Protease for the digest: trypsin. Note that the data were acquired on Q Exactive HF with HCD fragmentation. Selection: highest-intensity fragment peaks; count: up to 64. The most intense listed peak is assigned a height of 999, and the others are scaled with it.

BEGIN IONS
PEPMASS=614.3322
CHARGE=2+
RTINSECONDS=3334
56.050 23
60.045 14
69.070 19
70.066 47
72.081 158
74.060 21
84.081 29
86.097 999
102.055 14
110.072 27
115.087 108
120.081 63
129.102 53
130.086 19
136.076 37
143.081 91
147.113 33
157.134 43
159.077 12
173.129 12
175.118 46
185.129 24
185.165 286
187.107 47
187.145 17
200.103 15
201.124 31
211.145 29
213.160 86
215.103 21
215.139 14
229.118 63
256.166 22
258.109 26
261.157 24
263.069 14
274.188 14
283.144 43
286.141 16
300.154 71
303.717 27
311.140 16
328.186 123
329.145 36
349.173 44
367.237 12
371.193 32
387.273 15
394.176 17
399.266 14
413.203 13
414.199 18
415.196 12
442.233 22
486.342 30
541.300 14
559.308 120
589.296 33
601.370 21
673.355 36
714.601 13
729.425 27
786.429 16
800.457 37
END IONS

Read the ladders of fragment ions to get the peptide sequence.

In neutral form, the 2+ precursor at m/z 614.3322 has a mass of 1226.650 Da.

Reading the y ions from the C-terminus, with water plus a proton (19.018) as the start:
y1 147.113: +128.095 = K
y3 349.173: +202.060 = a gap, perhaps A + M, or C + V, or D + S
y5 559.308: +210.135 = a gap, perhaps L/I + P
y6 673.355: +114.047 = N
y7 786.429: +113.074 = L/I
From the last y ion up to MH+: 441.23 = a gap (residues unknown)

b ions, from the N-terminus, starting at a proton (1.007):
b2 143.081: +142.074 = perhaps A + A
b3 256.166: +113.085 = L/I
b4 371.193: +115.027 = D
b5 442.233: +71.040 = A

So far the sequence reads (142.074 Da)LDALN(210.135 Da)(202.060 Da)K, with masses in place of the unread parts. Any L could be I.

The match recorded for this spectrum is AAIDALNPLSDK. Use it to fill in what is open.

- AA: calculated 142.074, observed 142.074
- PL: calculated 210.137, observed 210.135
- SD: calculated 202.059, observed 202.060
The whole peptide comes to 1226.651 Da, against 1226.650 measured.

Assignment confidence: very high, 99%
Identified fragments: 60.045 = immonium S | 70.066 = immonium P | 84.081 = immonium K-NH3 | 86.097 = immonium L/I | 115.087 = a2 | 129.102 = y1-H2O | 130.086 = y1-NH3 | 143.081 = b2 | 147.113 = y1 | 157.134 = internal-AI-CO | 173.129 = internal-LS-CO | 185.129 = internal-AI | 201.124 = internal-LS | 211.145 = internal-PL | 229.118 = internal-ID | 256.166 = b3 | 300.154 = internal-AID | 349.173 = y3 | 371.193 = b4 | 413.203 = internal-PLSD | 414.199 = internal-DALN | 442.233 = b5 | 541.300 = y5-H2O | 559.308 = y5 | 673.355 = y6 | 786.429 = y7
Apparently also in the isolation window: LVDVAQDVIVR, charge 2, m/z 613.86; its peaks: 175.118 = y1 | 213.160 = b2 | 274.188 = y2 | 328.186 = b3 | 387.273 = y3 | 486.342 = y4 | 601.370 = y5 | 729.425 = y6 | 800.457 = y7